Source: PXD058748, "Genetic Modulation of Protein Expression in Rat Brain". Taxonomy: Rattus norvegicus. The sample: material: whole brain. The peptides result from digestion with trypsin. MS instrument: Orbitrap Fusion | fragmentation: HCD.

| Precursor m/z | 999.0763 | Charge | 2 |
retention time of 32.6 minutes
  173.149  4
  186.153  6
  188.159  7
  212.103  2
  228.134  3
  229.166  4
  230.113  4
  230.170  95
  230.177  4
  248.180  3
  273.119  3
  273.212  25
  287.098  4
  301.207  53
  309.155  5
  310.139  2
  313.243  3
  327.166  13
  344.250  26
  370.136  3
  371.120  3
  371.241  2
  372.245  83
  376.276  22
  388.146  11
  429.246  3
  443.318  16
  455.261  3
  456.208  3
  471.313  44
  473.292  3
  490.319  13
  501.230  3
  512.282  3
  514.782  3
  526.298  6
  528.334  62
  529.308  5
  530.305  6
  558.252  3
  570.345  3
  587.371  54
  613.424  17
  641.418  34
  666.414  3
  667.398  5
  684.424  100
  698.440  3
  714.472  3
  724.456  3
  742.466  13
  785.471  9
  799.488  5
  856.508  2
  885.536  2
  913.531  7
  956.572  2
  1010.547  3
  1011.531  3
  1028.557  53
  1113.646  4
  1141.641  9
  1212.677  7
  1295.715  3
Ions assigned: 376.276: y1 +K(tmt), 490.319: y2 +N, 587.371: y3 +P, 684.424: y4 +P, 785.471: y5 +T, 856.508: y6 +A, 301.207: b1 +(tmt)-A, 372.245: b2 +A, 471.313: b3 +V, 528.334: b4 +G, 641.418: b5 +L, 742.466: b6 +T, 799.488: b7 +G, 913.531: b8 +N, 1028.557: b9 +D, 1141.641: b10 +I, 1212.677: b11 +A, 473.292: y2-NH3, 570.345: y3-NH3, 666.414: y4-H2O, 667.398: y4-NH3, 724.456: b6-H2O, 1010.547: b9-H2O, 1011.531: b9-NH3, 1295.715: b12-H2O, 273.212: a1, 344.250: a2, 443.318: a3, 613.424: a5, 714.472: a6, 885.536: a8, 1113.646: a10, 212.103: PN internal, 228.134: AVG internal, 273.119: TGN internal, 287.098: GND internal, 309.155: PPN internal, 388.146: TGND internal, 230.170: tag ion
Rank 1: (tmt)-AAVGLTGNDIATPPNK(tmt)
How sure: confident, 99%
Mods: a TMT 6/10/11-plex tag on the N-terminus and a TMT 6/10/11-plex tag on K16
Chemical formula: C82[13C]8H151N21[15N]2O27
Bond coverage: 15 of 15
Source protein: Microtubule-associated protein 4 (Map4, Q5M7W5)
Organism: Rattus norvegicus
Measured neutral mass: 1996.138 Da